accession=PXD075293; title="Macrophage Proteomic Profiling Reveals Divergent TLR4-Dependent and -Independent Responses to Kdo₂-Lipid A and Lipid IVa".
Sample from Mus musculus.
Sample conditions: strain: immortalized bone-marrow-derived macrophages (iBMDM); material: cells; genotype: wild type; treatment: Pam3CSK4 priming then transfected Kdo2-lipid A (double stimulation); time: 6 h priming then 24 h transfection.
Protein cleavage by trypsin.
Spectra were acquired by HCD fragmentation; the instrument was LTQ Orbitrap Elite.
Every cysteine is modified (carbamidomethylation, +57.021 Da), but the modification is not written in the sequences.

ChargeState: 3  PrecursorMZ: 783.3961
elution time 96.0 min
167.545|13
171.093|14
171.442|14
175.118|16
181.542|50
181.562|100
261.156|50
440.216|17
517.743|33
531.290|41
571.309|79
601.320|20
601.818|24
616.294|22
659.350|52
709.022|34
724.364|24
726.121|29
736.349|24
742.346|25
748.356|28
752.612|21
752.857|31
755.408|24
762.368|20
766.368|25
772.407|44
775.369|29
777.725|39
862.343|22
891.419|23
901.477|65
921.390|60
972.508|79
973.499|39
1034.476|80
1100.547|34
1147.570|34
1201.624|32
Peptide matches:
1. ERDVYEELLTQAEIQGNVNK (probable)
Calculated mass: 2347.1656 Da | Mass error: +0.4 ppm | Intensity explained: 48% | Precursor neutral mass: 2347.166 Da
Ion assignments: y2 = 261.156; b8(2+) = 517.743; y5 = 531.290; y11(2+) = 601.320; y11(2+)+i = 601.818; b10-NH3(2+) = 616.294; y6 = 659.350; b12(2+) = 724.364; y7-NH3 = 755.408; p-NH3(3+) = 777.725; y8 = 901.477; b7 = 921.390; y9 = 972.508; b8 = 1034.476; b9 = 1147.570; y11 = 1201.624